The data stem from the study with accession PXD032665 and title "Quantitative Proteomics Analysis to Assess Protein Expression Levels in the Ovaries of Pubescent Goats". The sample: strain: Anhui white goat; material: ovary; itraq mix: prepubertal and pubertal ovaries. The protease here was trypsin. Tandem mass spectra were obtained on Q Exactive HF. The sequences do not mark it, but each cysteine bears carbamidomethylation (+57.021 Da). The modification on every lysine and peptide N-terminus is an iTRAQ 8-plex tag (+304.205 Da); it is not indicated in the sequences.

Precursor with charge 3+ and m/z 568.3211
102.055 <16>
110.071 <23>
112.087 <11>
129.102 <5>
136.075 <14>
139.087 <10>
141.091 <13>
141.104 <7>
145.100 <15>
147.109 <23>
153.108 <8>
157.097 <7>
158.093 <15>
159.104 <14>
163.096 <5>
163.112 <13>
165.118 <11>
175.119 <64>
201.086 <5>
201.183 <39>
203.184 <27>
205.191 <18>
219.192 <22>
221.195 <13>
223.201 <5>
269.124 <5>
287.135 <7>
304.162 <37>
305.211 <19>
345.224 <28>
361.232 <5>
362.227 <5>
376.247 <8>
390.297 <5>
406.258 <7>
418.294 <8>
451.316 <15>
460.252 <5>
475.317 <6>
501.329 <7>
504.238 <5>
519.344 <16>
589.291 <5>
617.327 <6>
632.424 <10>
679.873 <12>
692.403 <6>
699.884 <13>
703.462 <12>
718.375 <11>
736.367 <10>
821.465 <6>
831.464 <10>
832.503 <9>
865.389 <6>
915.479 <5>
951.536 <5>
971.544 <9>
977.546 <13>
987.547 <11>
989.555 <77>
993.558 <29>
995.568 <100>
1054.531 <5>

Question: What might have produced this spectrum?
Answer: TKEFEDAVR
Probability: 99%
Alternative assignments: none in contention

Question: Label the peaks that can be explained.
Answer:
  175.119 y1+
  345.224 y3+
  460.252 y4+
  589.291 y5+
  736.367 y6+
  865.389 y7+
  406.258 b1+
  679.873 b6++
  158.093 y1-NH3+
  102.055 E immonium
  112.087 R-NH3 immonium
  305.211 cleaved tag

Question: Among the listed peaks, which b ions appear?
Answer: b1 and b6.

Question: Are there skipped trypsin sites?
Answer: Uncut after K2; total 1.